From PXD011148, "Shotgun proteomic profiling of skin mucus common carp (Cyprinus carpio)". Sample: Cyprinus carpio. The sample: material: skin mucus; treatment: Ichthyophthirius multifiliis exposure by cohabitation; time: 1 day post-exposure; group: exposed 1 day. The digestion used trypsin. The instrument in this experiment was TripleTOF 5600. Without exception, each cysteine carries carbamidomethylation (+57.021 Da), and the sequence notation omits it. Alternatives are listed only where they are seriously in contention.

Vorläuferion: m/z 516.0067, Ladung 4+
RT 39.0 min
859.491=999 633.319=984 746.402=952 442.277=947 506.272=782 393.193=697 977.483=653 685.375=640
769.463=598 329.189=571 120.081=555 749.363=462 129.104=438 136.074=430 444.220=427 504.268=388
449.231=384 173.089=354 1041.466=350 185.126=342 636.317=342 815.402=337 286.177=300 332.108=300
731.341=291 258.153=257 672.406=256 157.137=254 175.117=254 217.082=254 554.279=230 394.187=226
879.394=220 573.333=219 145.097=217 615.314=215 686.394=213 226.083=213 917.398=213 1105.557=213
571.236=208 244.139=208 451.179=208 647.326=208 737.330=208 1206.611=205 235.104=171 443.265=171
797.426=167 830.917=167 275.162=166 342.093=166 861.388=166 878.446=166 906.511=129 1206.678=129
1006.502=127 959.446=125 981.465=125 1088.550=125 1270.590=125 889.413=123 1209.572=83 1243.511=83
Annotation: 175.117 [y1 +R] | 393.193 [y3 +AM(ox)] | 506.272 [y4 +L] | 749.363 [y6 +NE] | 1041.466 [y8 +YE] | 1270.590 [y10 +TK] | 830.917 [y13^2 +DFK] | 554.279 [y13^3] | 185.126 [b2 +LA] | 286.177 [b3 +T] | 442.277 [y4-64] | 731.341 [y6-18] | 861.388 [y7-17] | 1105.557 [y9-64] | 1206.611 [y10-64] | 332.108 [int TDD] | 120.081 [immonium F] | 136.074 [immonium Y]
Best candidate: LATDDFKTKYENELAM(ox)R [very strong, 99%]
Modified residues: oxidation on M16
Calculated mass: 2059.9885 Da
Cleavages seen: 9 of 16
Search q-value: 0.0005
Observed mass: 2059.998 Da
Order not fixed by the main ion series: L1-A2, D5-K7, T8-K9, Y10-E11, N12-E13, A15-M16